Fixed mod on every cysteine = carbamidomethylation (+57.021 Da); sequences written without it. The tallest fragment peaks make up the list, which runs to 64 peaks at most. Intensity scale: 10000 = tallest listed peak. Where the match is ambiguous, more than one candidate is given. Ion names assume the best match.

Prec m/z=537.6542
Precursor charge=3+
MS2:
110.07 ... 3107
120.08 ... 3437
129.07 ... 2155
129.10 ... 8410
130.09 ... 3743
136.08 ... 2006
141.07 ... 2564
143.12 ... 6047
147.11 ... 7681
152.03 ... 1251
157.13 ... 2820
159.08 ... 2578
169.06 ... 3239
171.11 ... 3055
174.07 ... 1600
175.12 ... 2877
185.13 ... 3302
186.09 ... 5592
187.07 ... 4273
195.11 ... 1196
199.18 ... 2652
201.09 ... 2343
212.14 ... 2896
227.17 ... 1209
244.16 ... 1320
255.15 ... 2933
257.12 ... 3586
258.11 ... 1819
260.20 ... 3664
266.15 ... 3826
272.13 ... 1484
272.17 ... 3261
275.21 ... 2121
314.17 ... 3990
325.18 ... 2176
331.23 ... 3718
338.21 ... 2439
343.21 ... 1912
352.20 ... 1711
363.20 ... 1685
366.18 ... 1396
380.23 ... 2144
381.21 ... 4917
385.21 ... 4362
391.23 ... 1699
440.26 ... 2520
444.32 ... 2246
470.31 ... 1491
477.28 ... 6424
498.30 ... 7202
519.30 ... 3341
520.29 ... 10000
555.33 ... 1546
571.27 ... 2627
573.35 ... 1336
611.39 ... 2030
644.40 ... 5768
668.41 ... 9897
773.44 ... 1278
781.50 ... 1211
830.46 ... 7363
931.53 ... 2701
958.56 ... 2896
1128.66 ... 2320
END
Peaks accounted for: y1 147.11; y2 260.20; y3 331.23; y4 444.32; y6 644.40; y7 773.44; y8 830.46; b5 498.30; b6 611.39; b7 668.41; b8 781.50; y1-H2O 129.10; y1-NH3 130.09; a5 470.31; internal GQA 257.12; internal GEA 258.11; internal AEL 314.17
Interpretation: KGQALLGLGEAELAIK
Certainty: very high
Also possible: -
Mods: none; Mass error: +0.3 ppm; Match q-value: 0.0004; From protein: peptidylprolyl isomerase (LOC118269798, A0A2H1W3B0); Residues: 350-365; Organism: Spodoptera frugiperda; Order not fixed by the main ion series: K1-L5, A11-E12

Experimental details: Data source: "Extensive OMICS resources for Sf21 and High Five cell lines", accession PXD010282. Organisms in this study: Spodoptera frugiperda and Trichoplusia ni. The protein sample was treated with trypsin for digestion. Where isotope peaks gave a fragment's charge, it was converted to its singly charged m/z.